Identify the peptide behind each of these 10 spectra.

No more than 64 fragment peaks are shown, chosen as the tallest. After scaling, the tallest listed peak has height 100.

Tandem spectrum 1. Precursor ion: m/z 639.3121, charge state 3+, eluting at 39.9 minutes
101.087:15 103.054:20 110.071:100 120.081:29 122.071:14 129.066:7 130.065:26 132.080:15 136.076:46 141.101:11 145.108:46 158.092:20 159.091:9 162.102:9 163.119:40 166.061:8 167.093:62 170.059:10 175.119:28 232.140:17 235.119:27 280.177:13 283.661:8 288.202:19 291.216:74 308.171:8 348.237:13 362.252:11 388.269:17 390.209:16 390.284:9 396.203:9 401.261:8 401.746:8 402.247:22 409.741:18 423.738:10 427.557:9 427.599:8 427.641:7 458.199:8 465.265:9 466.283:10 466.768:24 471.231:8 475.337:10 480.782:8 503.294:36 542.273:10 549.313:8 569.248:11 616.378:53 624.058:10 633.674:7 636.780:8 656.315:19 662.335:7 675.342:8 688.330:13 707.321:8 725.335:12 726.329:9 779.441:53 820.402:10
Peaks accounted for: imm. H at 110.071; imm. Y at 136.076; cleaved tag at 145.108; y1-NH3 at 158.092; y1 at 175.119; a1 at 280.177; b1 at 308.171; y3 at 390.209; b2 at 471.231; y4 at 503.294; b3 at 542.273; b9++ at 569.248; y5 at 616.378; b5 at 656.315; b11++ at 707.321; y6 at 779.441
Best candidate: (itraq4)-YYAGGC(cam)SPHYILNTR
Probability: 0.99

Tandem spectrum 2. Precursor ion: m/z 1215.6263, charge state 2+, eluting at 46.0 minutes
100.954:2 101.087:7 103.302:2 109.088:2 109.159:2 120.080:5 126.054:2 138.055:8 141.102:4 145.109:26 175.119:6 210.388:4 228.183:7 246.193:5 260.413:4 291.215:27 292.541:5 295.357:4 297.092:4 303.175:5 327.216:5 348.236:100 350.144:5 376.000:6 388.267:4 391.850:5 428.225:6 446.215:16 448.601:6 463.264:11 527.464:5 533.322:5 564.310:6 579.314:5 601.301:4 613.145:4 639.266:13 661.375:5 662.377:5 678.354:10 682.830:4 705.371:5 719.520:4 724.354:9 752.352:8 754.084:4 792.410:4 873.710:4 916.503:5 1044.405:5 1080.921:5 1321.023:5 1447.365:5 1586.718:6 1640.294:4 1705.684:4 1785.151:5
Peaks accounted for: imm. F at 120.080; cleaved tag at 145.109; y1 at 291.215; y2 at 348.236; b2 at 446.215; y3 at 463.264; int. PYK(itraq4) at 533.322; y4 at 564.310; int. PYK(itraq4)Q at 661.375; y5 at 678.354
Best candidate: (itraq4)-WDPYK(itraq4)QGFGNVATNTDGK(itraq4)
Probability: 0.90

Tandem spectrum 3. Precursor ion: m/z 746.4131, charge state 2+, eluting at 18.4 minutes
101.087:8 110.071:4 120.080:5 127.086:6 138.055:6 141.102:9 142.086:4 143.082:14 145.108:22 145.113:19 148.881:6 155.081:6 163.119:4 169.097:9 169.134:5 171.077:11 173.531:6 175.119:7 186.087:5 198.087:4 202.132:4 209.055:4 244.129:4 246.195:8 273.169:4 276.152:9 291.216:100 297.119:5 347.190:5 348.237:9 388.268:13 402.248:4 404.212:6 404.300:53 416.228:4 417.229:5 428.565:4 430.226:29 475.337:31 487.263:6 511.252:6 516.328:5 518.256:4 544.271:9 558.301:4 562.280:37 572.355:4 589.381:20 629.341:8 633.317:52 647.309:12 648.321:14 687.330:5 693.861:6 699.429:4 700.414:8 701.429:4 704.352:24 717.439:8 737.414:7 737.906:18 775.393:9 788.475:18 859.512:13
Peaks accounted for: int. AA at 143.082; int. NA at 186.087; b1 at 276.152; y1 at 291.216; b2 at 347.190; y2 at 404.300; b3-H2O at 430.226; y3 at 475.337; b4-H2O at 544.271; b4 at 562.280; y4-NH3 at 572.355; y4 at 589.381; b5 at 633.317; b6-NH3 at 687.330; y5-NH3 at 700.414; b6 at 704.352; y5 at 717.439; parent-H2O++ at 737.414; parent-NH3++ at 737.906; b7 at 775.393; y6 at 788.475; y7 at 859.512
Best candidate: (itraq4)-MATNAAAQNAIK(itraq4)
Probability: 0.99

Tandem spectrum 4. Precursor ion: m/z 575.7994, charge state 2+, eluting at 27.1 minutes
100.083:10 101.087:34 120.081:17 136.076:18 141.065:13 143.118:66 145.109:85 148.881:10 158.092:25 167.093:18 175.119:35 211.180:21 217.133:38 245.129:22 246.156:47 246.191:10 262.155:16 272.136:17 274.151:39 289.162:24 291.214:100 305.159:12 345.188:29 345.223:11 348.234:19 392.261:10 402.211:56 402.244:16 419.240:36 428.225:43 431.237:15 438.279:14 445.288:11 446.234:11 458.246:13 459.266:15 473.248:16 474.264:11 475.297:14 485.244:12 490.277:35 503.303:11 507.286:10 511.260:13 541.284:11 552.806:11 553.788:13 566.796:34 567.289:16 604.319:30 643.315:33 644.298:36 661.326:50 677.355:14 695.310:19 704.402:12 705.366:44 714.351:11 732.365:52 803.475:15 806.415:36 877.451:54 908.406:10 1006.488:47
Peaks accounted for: imm. F at 120.081; cleaved tag at 145.109; y1-NH3 at 158.092; y1 at 175.119; int. PF-CO at 217.133; int. PF at 245.129; a1 at 246.156; b1 at 274.151; y2-NH3 at 305.159; b2 at 345.188; y3-NH3 at 402.211; y3 at 419.240; b3-H2O at 428.225; b3 at 446.234; y4-NH3 at 473.248; y4 at 490.277; parent-H2O++ at 566.796; parent-NH3++ at 567.289; y5 at 604.319; b5-H2O at 643.315; b5-NH3 at 644.298; b5 at 661.326; y6 at 705.366; b6-H2O at 714.351; b6 at 732.365; y7 at 806.415; y8 at 877.451
Best candidate: (itraq4)-EATTNAPFR
Probability: 0.99

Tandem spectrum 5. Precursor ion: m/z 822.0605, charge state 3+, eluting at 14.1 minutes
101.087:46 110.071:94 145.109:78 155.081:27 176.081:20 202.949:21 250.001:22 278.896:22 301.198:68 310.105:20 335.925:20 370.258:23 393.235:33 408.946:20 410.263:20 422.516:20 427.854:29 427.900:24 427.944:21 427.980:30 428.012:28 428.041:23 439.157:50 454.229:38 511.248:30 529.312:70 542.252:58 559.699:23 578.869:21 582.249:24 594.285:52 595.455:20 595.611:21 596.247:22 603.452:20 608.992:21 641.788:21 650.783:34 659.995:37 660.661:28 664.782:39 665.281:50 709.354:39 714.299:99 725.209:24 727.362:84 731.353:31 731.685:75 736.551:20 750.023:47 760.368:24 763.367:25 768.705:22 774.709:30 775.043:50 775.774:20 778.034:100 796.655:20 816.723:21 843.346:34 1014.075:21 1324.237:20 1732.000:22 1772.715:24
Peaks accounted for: imm. H at 110.071; cleaved tag at 145.109; int. HEGD at 439.157; int. PGLGE at 454.229; int. PGLGEG at 511.248; b3 at 542.252; b10++ at 596.247; b11++ at 664.782; b11++ isotope at 665.281; y8-H2O at 709.354; b5 at 714.299; y8 at 727.362; b6 at 843.346
Best candidate: (itraq4)-MHEGDEGPGHHHK(itraq4)PGLGEGTP
Probability: 0.90

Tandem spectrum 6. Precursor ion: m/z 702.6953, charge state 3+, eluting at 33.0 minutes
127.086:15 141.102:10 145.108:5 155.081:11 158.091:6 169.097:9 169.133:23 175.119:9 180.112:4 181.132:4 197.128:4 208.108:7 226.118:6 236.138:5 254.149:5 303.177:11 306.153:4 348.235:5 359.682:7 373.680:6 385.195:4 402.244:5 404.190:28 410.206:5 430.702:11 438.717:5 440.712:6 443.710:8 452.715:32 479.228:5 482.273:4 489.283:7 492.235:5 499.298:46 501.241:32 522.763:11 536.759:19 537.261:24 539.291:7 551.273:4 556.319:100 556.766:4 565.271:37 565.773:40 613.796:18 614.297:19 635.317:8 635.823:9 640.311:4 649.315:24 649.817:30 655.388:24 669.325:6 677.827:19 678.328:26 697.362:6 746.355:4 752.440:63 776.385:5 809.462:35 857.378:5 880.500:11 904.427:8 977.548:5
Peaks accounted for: int. GP-CO at 127.086; int. PA-CO at 141.102; cleaved tag at 145.108; int. GP at 155.081; y1-NH3 at 158.091; int. PA at 169.097; int. PV-CO at 169.133; y1 at 175.119; int. PV at 197.128; int. GPA at 226.118; int. GPV at 254.149; y3 at 303.177; b6++ at 373.680; y4 at 402.244; b3 at 404.190; b8-H2O++ at 443.710; b8++ at 452.715; y5-NH3 at 482.273; y11++ at 489.283; b9-H2O++ at 492.235; y5 at 499.298; b9++ at 501.241; b10++ at 536.759; b10++ isotope at 537.261; y6-NH3 at 539.291; y6 at 556.319; b11++ at 565.271; b11++ isotope at 565.773; b12++ at 613.796; b12++ isotope at 614.297; b13-H2O++ at 640.311; b13++ at 649.315; b13++ isotope at 649.817; y7 at 655.388; b14++ at 677.827; b14++ isotope at 678.328; b6 at 746.355; y8 at 752.440; y9 at 809.462; y10 at 880.500; b8 at 904.427; y11 at 977.548
Best candidate: (itraq4)-SGDRGETGPAGPAGPVGPVGAR
Probability: 0.99

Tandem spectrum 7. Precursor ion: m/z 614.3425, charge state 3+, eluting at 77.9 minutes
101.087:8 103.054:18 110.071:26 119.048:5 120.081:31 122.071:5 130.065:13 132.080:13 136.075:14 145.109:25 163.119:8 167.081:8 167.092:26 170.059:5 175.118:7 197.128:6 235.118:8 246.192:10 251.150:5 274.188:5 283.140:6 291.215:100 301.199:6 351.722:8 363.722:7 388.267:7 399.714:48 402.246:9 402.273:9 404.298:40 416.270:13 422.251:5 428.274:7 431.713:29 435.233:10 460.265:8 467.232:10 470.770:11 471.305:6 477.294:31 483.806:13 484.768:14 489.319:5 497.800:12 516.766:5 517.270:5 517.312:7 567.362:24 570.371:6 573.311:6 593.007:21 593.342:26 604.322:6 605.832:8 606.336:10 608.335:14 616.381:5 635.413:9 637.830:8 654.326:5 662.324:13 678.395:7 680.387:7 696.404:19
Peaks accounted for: imm. Y at 136.075; cleaved tag at 145.109; y1-NH3 at 274.188; y1 at 291.215; y2 at 404.298; b6++ at 431.713; b7++ at 467.232; b8++ at 516.766; b8++ isotope at 517.270; y3 at 567.362; b9++ at 573.311; parent-CH4SO+++ at 593.007; parent-CH4SO+++ isotope at 593.342; parent-H2O+++ at 608.335; b10++ at 637.830; y4-H2O at 678.395; y4 at 696.404
Best candidate: (itraq4)-GM(ox)LREDAVLEYLK(itraq4)
Probability: 0.99

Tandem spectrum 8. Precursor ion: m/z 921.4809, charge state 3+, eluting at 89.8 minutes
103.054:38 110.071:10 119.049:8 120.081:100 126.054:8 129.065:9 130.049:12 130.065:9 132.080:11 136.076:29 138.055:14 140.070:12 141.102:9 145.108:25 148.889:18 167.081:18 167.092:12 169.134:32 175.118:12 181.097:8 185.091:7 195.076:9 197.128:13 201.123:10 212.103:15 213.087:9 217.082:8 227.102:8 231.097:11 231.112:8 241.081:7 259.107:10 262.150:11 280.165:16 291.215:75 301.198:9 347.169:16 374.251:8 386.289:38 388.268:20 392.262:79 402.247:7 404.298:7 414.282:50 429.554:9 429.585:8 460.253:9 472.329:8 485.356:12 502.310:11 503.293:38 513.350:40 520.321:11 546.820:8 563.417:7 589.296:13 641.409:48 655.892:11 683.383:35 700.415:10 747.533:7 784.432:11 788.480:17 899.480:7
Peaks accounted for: imm. F at 120.081; imm. Y at 136.076; cleaved tag at 145.108; int. PV-CO at 169.134; int. PV at 197.128; int. VT at 201.123; int. TE-H2O at 213.087; int. DT at 217.082; int. TE at 231.097; y1 at 291.215; b2 at 301.198; y2-H2O at 374.251; a3 at 386.289; y2 at 392.262; b3 at 414.282; a4 at 485.356; y3-H2O at 502.310; y3-NH3 at 503.293; b4 at 513.350; y3 at 520.321; b5 at 641.409; y4 at 683.383; y5 at 784.432; b6 at 788.480
Best candidate: (itraq4)-VGLVQFSDTPVTEFSLNTYQTK(itraq4)
Probability: 0.90

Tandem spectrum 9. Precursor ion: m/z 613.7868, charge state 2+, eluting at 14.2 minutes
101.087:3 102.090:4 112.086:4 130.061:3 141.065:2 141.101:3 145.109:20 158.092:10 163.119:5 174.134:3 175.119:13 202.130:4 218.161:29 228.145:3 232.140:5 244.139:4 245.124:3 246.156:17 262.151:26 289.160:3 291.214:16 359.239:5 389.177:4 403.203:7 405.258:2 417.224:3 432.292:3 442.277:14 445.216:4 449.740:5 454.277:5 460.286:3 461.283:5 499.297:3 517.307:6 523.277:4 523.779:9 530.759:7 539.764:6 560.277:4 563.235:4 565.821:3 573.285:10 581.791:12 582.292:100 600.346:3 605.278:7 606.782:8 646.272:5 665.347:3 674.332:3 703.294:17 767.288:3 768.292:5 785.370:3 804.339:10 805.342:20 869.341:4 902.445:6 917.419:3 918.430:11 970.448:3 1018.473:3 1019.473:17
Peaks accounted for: imm. R-NH3 at 112.086; cleaved tag at 145.109; y1-NH3 at 158.092; y1 at 175.119; a1 at 218.161; b1 at 246.156; y2 at 289.160; b2 at 359.239; y3 at 403.203; a3 at 432.292; b3-H2O at 442.277; b3 at 460.286; b4-H2O at 499.297; b4 at 517.307; y4 at 563.235; parent-CH4SO++ at 581.791; b5-CH4SO at 600.346; parent-NH3++ at 605.278; y5-CH4SO at 646.272; y6-CH4SO at 703.294; y6 at 767.288; y7-CH4SO at 804.339; y8-CH4SO at 917.419
Best candidate: (itraq4)-TITGM(ox)C(cam)NNR
Probability: 0.99

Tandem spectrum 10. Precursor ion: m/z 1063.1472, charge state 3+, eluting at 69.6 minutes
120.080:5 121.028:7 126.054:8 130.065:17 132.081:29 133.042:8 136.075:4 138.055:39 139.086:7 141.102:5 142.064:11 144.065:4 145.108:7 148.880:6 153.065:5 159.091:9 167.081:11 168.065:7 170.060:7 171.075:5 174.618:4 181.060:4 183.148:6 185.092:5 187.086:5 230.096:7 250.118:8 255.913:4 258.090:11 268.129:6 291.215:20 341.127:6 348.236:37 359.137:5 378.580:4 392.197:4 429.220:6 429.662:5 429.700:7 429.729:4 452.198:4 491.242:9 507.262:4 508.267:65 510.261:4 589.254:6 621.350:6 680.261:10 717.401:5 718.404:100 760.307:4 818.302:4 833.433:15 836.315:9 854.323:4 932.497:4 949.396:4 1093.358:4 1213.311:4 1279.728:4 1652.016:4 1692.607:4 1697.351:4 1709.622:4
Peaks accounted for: imm. C(cam) at 133.042; cleaved tag at 145.108; imm. W at 159.091; int. SP-H2O at 167.081; int. SP at 185.092; int. PC(cam)-CO at 230.096; int. PC(cam) at 258.090; y1 at 291.215; int. PC(cam)T-H2O at 341.127; y2 at 348.236; int. PC(cam)T at 359.137; y3-NH3 at 491.242; y3 at 508.267; y4 at 621.350; b4 at 680.261; y5 at 718.404; int. PC(cam)TLC(cam)Q at 760.307; y6 at 833.433; b6-H2O at 836.315; b6 at 854.323; y7 at 932.497; b7-H2O at 949.396
Best candidate: (itraq4)-SQC(cam)C(cam)SSLGAAWGSPC(cam)TLC(cam)QVDPIC(cam)GK(itraq4)
Probability: 0.90

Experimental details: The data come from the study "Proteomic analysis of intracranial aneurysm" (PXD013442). The sample is from Homo sapiens. Sample conditions: material: brain vessel tissue; groups in itraq mix: control and three intracranial aneurysm subgroups (pooled). Peptides were generated by digestion with trypsin. The peptide ions were fragmented by HCD; the mass spectrometer was LTQ Orbitrap.